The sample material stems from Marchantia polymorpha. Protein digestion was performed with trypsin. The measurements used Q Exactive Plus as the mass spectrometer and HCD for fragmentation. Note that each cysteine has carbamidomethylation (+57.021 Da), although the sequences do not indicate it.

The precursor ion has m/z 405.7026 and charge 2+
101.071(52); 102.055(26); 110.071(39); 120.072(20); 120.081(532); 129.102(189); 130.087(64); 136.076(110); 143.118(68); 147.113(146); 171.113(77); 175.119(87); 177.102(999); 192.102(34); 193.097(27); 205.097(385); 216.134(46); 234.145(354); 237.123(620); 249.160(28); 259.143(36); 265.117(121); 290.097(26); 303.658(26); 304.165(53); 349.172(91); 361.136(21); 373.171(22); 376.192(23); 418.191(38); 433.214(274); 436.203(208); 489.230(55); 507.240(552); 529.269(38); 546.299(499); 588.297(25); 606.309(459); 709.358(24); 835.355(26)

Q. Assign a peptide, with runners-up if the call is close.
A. GFVASDSK
Posterior probability: 0.99
Close rivals: none close

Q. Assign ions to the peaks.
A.
immonium F 120.081
y1-H2O 129.102
y1-NH3 130.087
int VA-CO 143.118
y1 147.113
int VA 171.113
a2 177.102
b2 205.097
y2-H2O 216.134
y2 234.145
int SDS 290.097
y6^2+ 303.658
b3 304.165
y3 349.172
int ASDS 361.136
int VASD 373.171
y4-H2O 418.191
y4 436.203
y5-H2O 489.230
y5 507.240
y6-H2O 588.297
y6 606.309

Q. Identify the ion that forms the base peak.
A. m/z 177.102 = a2; the first 2 residues (GF), charge 1+, minus CO.

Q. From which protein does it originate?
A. isoleucine--tRNA ligase (AXG93_4689s1280, A0A176WLX9), residues 311 to 318; it is shared, with other genes numbering 11.

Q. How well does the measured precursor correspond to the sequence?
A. Expected m/z 405.7032; deviation -1.6 ppm.